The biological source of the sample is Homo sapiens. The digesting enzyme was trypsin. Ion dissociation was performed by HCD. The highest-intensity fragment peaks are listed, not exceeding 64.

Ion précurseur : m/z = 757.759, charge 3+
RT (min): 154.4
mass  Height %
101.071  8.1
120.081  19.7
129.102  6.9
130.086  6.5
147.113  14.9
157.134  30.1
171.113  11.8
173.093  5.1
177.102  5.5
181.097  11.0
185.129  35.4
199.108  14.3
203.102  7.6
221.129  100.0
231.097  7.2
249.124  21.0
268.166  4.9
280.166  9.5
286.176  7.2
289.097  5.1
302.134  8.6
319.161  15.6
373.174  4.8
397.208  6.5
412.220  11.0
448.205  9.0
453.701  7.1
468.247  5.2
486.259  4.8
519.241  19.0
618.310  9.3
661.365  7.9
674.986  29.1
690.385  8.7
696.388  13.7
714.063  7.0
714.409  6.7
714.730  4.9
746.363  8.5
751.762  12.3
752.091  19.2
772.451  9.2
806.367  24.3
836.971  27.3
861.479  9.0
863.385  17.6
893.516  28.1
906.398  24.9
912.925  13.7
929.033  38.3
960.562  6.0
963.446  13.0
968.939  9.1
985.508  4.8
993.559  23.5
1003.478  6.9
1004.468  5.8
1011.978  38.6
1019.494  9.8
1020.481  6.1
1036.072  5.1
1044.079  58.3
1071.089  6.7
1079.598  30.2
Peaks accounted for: 147.113 y1, 661.365 y5, 861.479 y7, 772.451 y13²⁺, 836.971 y14²⁺, 893.516 y15²⁺, 929.033 y16²⁺, 993.559 y17²⁺, 1044.079 y18²⁺, 696.388 y18³⁺, 1079.598 y19²⁺, 185.129 b2, 286.176 b3, 486.259 b5, 129.102 y1-H2O, 130.086 y1-NH3, 1071.089 y19-NH3²⁺, 268.166 b3-H2O, 397.208 b4-H2O, 468.247 b5-H2O, 157.134 a2, 751.762 p-H2O³⁺, 752.091 p-NH3³⁺, 173.093 int. AT, 203.102 int. TE-CO, 231.097 int. TE, 302.134 int. ATE, 373.174 int. ATEA, 101.071 immonium Q
Rank 1: IATEAIENIRTVVSLTQERK
Confidence: firm, 99%
Modifications: none
Elemental formula: C97H171N29O33
Monoisotopic mass: 2270.2594 Da
Measured neutral mass: 2270.255 Da
Residues whose order the peaks leave open: N8-V13, S14-L15, T16-R19